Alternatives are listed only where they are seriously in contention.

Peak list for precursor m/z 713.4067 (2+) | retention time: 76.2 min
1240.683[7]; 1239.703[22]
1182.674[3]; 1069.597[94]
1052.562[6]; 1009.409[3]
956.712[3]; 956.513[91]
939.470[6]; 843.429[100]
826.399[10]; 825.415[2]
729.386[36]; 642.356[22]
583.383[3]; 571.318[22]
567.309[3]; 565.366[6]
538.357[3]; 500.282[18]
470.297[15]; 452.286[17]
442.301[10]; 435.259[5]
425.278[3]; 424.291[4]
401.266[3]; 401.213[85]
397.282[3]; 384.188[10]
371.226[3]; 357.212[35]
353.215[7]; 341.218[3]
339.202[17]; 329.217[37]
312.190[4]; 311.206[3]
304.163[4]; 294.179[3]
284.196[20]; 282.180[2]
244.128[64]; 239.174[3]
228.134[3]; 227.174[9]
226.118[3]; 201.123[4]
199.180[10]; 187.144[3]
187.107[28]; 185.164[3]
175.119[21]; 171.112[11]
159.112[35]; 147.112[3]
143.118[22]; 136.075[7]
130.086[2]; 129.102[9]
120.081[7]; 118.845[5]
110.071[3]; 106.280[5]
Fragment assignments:
mz,ion
175.119,y1 +R
304.163,y2 +E
401.213,y3 +P
500.282,y4 +V
571.318,y5 +A
642.356,y6 +A
729.386,y7 +S
843.429,y8 +N
956.513,y9 +L
1069.597,y10 +L
1182.674,y11 +I
1239.703,y12 +G
187.107,b2 +SV
244.128,b3 +G
357.212,b4 +I
470.297,b5 +L
583.383,b6 +L
384.188,y3-NH3
825.415,y8-H2O
826.399,y8-NH3
1052.562,y10-NH3
226.118,b3-H2O
339.202,b4-H2O
452.286,b5-H2O
565.366,b6-H2O
159.112,a2
329.217,a4
442.301,a5
143.118,GI-CO internal
171.112,GI internal
199.180,IL-CO internal
227.174,IL internal
228.134,LN internal
284.196,GIL internal
341.218,LLN internal
397.282,GILL internal
Top candidate: SVGILLNSAAVPER
Match confidence: secure, 99%
PTMs: none
Molecular formula: C62H108N18O20
Monoisotopic mass: 1424.7987 Da
Explained intensity: 88%
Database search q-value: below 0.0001
Taxon: Marchantia polymorpha

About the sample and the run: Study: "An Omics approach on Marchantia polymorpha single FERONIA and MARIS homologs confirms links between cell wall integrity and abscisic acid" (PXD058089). The sample originates from Marchantia polymorpha. Recorded for this sample: run type: fraction series; material: thallus with rhizoids; pooled conditions: Tak-1, Tak-2, Mpfer-1, Mpmri-1; extract: strong cation exchange fractionation; fraction: SCX fraction 8. Peptides were generated by digestion with trypsin. MS2 spectra: HCD, acquired on Q Exactive Plus.